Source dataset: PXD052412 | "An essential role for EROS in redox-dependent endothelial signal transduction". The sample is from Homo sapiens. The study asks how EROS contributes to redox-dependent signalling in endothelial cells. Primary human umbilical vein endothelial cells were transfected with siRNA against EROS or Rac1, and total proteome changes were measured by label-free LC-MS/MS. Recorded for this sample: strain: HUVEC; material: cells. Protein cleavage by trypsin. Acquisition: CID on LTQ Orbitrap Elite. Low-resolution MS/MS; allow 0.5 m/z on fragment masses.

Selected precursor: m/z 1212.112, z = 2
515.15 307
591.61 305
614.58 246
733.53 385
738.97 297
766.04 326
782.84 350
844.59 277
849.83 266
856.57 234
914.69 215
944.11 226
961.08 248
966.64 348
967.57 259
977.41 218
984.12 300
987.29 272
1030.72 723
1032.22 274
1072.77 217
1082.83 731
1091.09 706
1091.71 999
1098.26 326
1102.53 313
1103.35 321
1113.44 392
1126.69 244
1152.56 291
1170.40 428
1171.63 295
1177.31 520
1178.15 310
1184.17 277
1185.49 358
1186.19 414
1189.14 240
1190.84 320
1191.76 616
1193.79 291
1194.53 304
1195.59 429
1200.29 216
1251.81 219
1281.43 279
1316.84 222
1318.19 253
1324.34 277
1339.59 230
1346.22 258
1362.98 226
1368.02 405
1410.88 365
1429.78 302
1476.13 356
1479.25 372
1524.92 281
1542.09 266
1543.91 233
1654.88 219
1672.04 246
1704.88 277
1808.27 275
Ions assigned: no ion series assigned
Suggested sequence: unknown
Neutral mass: 2422.209 Da